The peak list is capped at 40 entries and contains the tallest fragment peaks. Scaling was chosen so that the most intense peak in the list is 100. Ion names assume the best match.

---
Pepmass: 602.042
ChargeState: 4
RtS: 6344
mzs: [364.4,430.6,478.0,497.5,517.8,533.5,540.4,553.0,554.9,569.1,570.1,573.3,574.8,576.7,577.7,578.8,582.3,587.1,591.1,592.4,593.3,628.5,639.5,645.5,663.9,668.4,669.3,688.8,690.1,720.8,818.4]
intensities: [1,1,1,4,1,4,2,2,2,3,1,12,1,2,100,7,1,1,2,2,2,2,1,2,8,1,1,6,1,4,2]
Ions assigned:
m/z 497.5: y13+++
m/z 540.4: y4+
m/z 577.7: p-H3PO4++++
m/z 592.4: y16+++
m/z 688.8: y12++
Shortlist:
1) [TMT6plex]-SFS[Phospho]LGDLSHSPQTAQHVER: 40%
2) [TMT6plex]-S[Phospho]FSLGDLSHSPQTAQHVER: 35%
3) [TMT6plex]-SFSLGDLSHS[Phospho]PQTAQHVER: 10%
4) [TMT6plex]-SFSLGDLS[Phospho]HSPQTAQHVER: 10%
The doubt is over which residue is modified.
Protein's organism: Mus musculus

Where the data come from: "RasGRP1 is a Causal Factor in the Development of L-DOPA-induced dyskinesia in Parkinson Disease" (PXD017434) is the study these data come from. The sample originates from Mus musculus. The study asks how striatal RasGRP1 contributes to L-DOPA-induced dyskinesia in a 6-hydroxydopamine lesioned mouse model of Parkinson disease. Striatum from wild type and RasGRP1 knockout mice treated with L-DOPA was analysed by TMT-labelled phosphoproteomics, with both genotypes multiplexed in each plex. Digestion was done with trypsin. Fragment spectra were generated by CID and measured on Orbitrap Fusion. MS2 resolution: low (0.5 m/z tolerance).